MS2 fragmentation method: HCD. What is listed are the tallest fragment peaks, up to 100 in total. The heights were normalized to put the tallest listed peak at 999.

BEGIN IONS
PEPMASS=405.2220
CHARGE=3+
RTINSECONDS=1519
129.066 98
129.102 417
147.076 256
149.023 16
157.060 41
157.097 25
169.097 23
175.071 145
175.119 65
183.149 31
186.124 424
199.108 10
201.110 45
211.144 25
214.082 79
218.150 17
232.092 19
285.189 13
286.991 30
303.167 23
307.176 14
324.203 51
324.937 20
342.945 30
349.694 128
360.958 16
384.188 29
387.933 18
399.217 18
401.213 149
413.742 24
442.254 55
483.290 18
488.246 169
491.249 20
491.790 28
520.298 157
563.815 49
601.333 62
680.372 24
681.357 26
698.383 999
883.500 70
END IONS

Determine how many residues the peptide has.
Length: 12 residues.

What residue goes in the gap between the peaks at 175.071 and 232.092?
The distance between the peaks is 57.021, which fits the residue mass of glycine (G), 57.021.

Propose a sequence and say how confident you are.
SSGVGKPLSPER - 99%

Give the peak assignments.
175.12 y1 | 401.21 y3 | 201.11 y3^2+ | 488.25 y4 | 601.33 y5 | 698.38 y6 | 349.69 y6^2+ | 413.74 y7^2+ | 883.50 y8 | 442.25 y8^2+ | 491.79 y9^2+ | 520.30 y10^2+ | 563.82 y11^2+ | 175.07 b2 | 232.09 b3 | 384.19 y3-17 | 680.37 y6-18 | 681.36 y6-17 | 157.06 b2-18 | 214.08 b3-18 | 147.08 a2 | 399.22 p-18^3+ | 129.10 internal GV-28 | 157.10 internal GV | 183.15 internal PL-28 | 186.12 internal GK | 211.14 internal PL